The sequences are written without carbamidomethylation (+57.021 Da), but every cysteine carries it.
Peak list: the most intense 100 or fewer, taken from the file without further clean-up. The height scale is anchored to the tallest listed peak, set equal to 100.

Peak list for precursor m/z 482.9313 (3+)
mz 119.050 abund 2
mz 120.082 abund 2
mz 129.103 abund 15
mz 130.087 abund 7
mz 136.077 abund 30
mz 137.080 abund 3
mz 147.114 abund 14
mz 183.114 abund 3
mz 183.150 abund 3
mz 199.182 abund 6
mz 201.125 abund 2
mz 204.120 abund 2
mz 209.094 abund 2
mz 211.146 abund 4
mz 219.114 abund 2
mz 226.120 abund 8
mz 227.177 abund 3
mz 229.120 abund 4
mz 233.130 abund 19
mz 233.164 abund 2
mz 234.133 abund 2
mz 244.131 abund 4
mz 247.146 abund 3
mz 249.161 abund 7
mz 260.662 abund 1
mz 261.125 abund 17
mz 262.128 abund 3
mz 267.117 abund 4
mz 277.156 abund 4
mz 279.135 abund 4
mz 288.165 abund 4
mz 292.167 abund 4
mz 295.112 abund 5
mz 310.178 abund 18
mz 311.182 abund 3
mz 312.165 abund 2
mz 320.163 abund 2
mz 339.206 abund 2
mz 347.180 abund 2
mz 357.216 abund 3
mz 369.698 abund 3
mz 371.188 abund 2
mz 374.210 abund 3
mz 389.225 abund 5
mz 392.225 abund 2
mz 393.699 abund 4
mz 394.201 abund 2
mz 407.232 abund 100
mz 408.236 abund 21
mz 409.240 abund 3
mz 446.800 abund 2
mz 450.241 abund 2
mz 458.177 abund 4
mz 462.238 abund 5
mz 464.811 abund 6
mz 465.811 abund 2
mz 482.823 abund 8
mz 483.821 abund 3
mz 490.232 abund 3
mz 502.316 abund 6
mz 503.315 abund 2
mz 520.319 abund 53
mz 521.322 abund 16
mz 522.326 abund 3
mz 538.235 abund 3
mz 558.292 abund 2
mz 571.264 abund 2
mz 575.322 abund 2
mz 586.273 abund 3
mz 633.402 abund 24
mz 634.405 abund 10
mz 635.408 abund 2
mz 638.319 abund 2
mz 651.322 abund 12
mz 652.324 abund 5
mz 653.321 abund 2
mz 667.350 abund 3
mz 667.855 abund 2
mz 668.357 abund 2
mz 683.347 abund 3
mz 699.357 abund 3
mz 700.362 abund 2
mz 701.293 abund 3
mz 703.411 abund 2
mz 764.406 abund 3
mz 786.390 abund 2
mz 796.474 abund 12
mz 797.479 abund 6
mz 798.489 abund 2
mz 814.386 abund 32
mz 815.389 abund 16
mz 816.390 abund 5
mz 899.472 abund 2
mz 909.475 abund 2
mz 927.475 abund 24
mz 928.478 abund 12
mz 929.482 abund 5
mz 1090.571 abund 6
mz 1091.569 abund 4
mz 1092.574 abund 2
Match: LDKYMYILPYK, secure
Formula: C71H107N13O17S; Calculated monoisotopic mass: 1445.7629 Da; Error: +6.4 ppm; Bonds covered: 9 of 10; Protein: Beta-1,4-galactosyltransferase 6 (B4GALT6, Q9UBX8); Position in protein: 253-263; Organism: Homo sapiens; Observed mass: 1445.772 Da
Fragment matches: 407.232 is y3+, 520.319 is y4+, 814.386 is b6+, 136.077 is imm(Y), 633.402 is y5+, 927.475 is b7+, 408.236 is y3+ 13C, 233.130 is int PY-CO, 310.178 is y2+, 261.125 is int PY, 521.322 is y4+ 13C, 815.389 is b6+ 13C, 129.103 is y1-H2O+, 147.114 is y1+, 651.322 is b5+, 928.478 is b7+ 13C, 634.405 is y5+ 13C, 249.161 is int YI-CO, 130.087 is y1-NH3+, 1090.571 is y8+, 199.182 is int IL-CO, 652.324 is b5+ 13C, 816.390 is b6+ 13C2, 295.112 is int YM, 929.482 is b7+ 13C2, 211.146 is int LP, 244.131 is int DK, 229.120 is b2+, 292.167 is y2-H2O+, 277.156 is int YI, 1091.569 is y8+ 13C, 458.177 is int YMY, 267.117 is int YM-CO, 538.235 is int DKYM, 409.240 is y3+ 13C2, 374.210 is int LPY, 311.182 is y2+ 13C, 586.273 is int KYMY, 227.177 is int IL, 522.326 is y4+ 13C2, 667.350 is y10++, 357.216 is b3+, 183.150 is int LP-CO, 262.128 is int PY 13C, 137.080 is imm(Y) 13C, 201.125 is a2+, 234.133 is int PY-CO 13C, 786.390 is a6+, 571.264 is int YMYI, 635.408 is y5+ 13C2, 667.855 is y10++ 13C, 899.472 is a7+, 204.120 is y3++, 668.357 is y10++ 13C2, 339.206 is b3-H2O+, 1092.574 is y8+ 13C2, 260.662 is y4++

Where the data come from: The sample was obtained from Homo sapiens. Enzyme: trypsin. For these spectra the fragmentation method was HCD.